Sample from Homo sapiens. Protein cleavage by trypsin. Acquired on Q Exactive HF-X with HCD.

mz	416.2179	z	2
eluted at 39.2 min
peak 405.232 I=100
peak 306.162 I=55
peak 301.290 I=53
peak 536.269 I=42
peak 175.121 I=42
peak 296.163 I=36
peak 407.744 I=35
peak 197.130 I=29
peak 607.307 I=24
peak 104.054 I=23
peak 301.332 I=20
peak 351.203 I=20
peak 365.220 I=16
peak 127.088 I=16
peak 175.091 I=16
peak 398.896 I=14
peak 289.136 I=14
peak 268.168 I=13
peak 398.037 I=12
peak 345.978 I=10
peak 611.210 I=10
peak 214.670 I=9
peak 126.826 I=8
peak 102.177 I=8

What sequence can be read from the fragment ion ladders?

For precursor m/z 416.2179 and charge 2+: neutral mass 830.421 Da.

With water plus a proton (19.018) as the starting point, the y ladder from the C-terminus reads:
y1 175.121: +156.103 = R
y2 306.162: +131.041 = M
y3 405.232: +99.070 = V
y4 536.269: +131.037 = M
y5 607.307: +71.038 = A
The last y ion falls 224.12 short of MH+, which corresponds to a gap of unknown composition

Partial sequence: {224.12}AMVMR.

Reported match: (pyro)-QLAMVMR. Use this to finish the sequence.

224.12 Da is (pyro)-QL, whose residues add up to 224.116.
The peptide's calculated mass is 830.414 Da.

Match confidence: 99%
Identified fragments: 104.05: imm M, 175.12: y1, 197.13: a2, 268.17: a3, 289.14: y2-NH3, 296.16: b3, 306.16: y2, 405.23: y3, 536.27: y4, 607.31: y5